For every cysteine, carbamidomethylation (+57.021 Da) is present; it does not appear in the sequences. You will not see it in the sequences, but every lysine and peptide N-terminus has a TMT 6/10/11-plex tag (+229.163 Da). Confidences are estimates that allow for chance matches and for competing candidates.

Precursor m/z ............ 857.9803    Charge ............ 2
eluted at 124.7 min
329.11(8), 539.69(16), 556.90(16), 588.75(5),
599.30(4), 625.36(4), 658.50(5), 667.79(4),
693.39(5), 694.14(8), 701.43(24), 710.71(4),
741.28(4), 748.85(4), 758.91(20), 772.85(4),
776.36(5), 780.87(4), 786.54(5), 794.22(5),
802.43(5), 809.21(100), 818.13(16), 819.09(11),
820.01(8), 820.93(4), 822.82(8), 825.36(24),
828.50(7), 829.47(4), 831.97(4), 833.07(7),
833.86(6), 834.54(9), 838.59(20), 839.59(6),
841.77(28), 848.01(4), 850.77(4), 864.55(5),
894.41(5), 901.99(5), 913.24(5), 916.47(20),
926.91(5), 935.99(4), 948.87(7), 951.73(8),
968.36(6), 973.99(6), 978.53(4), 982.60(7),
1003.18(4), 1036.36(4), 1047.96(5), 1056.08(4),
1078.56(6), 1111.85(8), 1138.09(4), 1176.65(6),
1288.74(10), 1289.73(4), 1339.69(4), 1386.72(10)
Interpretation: VPLPGPGS[Phospho]PEVK
Probability correct: 99%
Modified residues: phosphorylation on S8
Elemental formula: C70[13C]8H130N15[15N]2O23P
Mass error: -0.7 ppm
Intensity explained: 36%
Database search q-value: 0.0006
Observed mass: 1713.946 Da
Residues whose order the peaks leave open: P2-L3, P4-G5, P6-S8, P9-V11
Peaks accounted for: b1 = 329.11, b3 or y9-H3PO4^2 = 539.69, b5 = 693.39, y4 = 701.43, p-H3PO4^2 = 809.21, b8-H3PO4 = 916.47, y9-H3PO4 = 1078.56, y9 = 1176.65, y11-H3PO4 = 1288.74, b11 = 1339.69, y11 = 1386.72

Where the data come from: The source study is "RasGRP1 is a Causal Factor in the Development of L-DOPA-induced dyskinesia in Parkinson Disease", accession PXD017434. Sampled organism(s): Mus musculus. Recorded for this sample: material: striatum; treatment: L-DOPA; extract: phosphopeptide enrichment (Fe-NTA). Digest: trypsin. Recorded with CID fragmentation (instrument: Orbitrap Fusion). Fragment tolerance: 0.5 m/z.